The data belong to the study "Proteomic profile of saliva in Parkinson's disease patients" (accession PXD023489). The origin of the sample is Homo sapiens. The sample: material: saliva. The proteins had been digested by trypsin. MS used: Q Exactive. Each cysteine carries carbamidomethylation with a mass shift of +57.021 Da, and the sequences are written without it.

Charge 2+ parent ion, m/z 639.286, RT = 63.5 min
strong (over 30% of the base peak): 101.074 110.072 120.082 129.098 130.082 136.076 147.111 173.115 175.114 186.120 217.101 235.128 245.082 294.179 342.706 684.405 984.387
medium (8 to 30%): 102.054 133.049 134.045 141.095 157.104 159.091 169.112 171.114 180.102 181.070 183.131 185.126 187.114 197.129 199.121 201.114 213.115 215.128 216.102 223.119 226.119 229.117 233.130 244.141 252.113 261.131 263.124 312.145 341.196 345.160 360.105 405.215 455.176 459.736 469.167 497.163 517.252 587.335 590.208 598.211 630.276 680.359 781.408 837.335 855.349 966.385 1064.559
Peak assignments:
102.054 → Imm-E
110.072 → Imm-H
120.082 → Imm-F
147.111 → y1
245.082 → b2
294.179 → y2
360.105 → b3
405.215 → y3-H2O
459.736 → y8(2+)
469.167 → a4
497.163 → b4
517.252 → y9(2+)
598.211 → b5
630.276 → p-H2O(2+)
680.359 → y6
781.408 → y7
837.335 → b8-H2O
855.349 → b8
966.385 → b9-H2O
984.387 → b9
Candidates, best first:
* DEDHTGTVEFK (near certain, 99%)
PTMs: none; Chemical formula: C54H80N14O22; Theoretical neutral mass: 1276.5572 Da; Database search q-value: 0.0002; Source protein: Cornulin (CRNN, Q9UBG3); Position in protein: 62-72; Neutral mass: 1276.557 Da; Peptide ends: one end was not made by the enzyme; Stretches of unproven order: D1-E2, G6-V8